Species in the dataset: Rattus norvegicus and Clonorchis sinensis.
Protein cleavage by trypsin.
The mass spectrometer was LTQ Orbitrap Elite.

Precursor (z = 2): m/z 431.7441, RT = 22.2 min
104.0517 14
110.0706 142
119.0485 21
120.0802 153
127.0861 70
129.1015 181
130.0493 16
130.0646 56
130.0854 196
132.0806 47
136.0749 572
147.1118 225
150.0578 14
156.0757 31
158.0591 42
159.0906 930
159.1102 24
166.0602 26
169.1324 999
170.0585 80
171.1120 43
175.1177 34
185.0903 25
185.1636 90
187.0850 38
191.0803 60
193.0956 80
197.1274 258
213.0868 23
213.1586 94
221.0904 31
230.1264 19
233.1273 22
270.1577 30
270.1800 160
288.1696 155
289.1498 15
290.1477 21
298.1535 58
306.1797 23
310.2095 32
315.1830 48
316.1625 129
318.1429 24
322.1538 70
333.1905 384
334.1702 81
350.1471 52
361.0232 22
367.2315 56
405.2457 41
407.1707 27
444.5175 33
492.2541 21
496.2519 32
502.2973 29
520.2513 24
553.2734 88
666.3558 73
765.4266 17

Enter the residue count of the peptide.
7 residues.

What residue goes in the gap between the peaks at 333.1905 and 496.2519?
A residue mass of 163.0633, that of tyrosine (Y), matches the observed gap of 163.0614.

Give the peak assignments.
{"147.1118": "y1 +K", "333.1905": "y2 +W", "496.2519": "y3 +Y", "553.2734": "y4 +G", "666.3558": "y5 +L", "765.4266": "y6 +V", "197.1274": "b2 +PV", "310.2095": "b3 +L", "367.2315": "b4 +G", "129.1015": "y1-H2O", "130.0854": "y1-NH3", "316.1625": "y2-NH3", "169.1324": "a2", "171.1120": "LG internal", "185.1636": "VL-CO internal", "193.0956": "GY-CO internal", "213.1586": "VL internal", "221.0904": "GY internal", "270.1800": "VLG internal", "322.1538": "YW-CO internal", "350.1471": "YW internal", "407.1707": "GYW internal", "520.2513": "LGYW internal", "136.0749": "Imm-Y", "159.0906": "Imm-W"}

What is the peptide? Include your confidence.
PVLGYWK [very high]

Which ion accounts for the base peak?
The ion at m/z 169.1324 is a2, corresponding to the first 2 residues (PV), charge 1+, minus CO.

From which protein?
glutathione transferase (CLF_106403, H2KRI2, Clonorchis sinensis), residues 3 to 9; it is shared, with other genes numbering 1.